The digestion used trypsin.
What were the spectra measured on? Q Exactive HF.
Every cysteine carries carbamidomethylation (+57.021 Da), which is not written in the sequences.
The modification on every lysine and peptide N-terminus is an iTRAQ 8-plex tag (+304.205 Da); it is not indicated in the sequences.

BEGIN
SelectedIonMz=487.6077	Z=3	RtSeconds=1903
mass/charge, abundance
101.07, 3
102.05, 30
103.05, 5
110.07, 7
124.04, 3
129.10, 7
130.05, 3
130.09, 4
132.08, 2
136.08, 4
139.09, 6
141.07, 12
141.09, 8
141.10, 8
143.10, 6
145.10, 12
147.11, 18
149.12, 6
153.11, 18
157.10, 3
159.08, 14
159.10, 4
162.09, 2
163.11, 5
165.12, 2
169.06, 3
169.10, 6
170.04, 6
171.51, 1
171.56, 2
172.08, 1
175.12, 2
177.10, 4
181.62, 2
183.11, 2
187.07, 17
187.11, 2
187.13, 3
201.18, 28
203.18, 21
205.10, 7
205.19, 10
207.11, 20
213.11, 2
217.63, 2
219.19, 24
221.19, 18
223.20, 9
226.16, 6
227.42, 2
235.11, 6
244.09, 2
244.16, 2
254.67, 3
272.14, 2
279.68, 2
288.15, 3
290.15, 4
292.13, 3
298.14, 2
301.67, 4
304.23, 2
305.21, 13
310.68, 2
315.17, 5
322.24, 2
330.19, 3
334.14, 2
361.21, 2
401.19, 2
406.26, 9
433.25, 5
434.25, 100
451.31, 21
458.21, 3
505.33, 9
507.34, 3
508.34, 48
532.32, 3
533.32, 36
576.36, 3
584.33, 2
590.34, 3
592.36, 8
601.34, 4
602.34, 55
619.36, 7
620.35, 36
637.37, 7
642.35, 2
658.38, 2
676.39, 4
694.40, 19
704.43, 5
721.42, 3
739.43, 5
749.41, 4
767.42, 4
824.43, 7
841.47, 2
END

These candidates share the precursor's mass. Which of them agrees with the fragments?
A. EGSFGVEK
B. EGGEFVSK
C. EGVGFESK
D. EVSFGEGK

Chosen: D (EVSFGEGK).

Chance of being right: 0.99
Interpreted peaks:
immonium E	102.05
int. GE-CO	159.08
int. GE-H2O	169.06
int. VS-H2O	169.10
int. FG-CO	177.10
int. GE	187.07
int. VS	187.11
int. FG	205.10
y1^2	226.16
y2^2	254.67
int. SFG	292.13
cleaved tag	305.21
y3-NH3^2	310.68
int. FGE	334.14
a1	406.26
b1	434.25
y1	451.31
a2	505.33
y2	508.34
b2	533.32
a3	592.36
b3-H2O	602.34
y3-H2O	619.36
b3	620.35
y3	637.37
y4-H2O	676.39
y4	694.40
a4	739.43
b4-H2O	749.41
b4	767.42
b5	824.43
y5	841.47